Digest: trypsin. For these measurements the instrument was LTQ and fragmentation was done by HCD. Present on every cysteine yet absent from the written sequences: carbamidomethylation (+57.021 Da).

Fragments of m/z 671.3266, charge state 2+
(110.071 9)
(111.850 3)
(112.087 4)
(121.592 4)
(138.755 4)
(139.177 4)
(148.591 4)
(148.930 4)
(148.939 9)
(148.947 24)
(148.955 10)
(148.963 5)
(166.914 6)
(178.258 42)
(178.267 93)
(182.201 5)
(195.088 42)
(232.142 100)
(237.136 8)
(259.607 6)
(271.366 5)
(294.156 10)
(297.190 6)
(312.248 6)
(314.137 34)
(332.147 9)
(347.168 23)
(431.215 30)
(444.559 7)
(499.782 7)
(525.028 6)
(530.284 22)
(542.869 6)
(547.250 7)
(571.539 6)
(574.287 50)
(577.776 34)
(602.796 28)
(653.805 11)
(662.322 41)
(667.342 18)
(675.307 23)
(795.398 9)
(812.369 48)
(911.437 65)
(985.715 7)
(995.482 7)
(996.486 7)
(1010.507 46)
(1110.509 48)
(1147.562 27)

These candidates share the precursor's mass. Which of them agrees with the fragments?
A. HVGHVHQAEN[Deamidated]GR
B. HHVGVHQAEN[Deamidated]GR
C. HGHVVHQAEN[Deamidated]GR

C
Looking at matched b and y ions, we get 15 for A, 13 for B and 18 for C.

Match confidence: 99%
Fragment matches:
  110.071 H immonium
  112.087 R-NH3 immonium
  195.088 b2
  232.142 y2
  237.136 internal HV
  294.156 internal GHV
  314.137 b3-H2O
  332.147 b3
  347.168 y3
  431.215 b4
  530.284 b5
  547.250 y5
  574.287 y10++
  602.796 y11++
  662.322 parent-H2O++
  667.342 b6
  675.307 y6
  795.398 b7
  812.369 y7
  911.437 y8
  995.482 b9
  996.486 b9 isotope
  1010.507 y9
  1110.509 b10
  1147.562 y10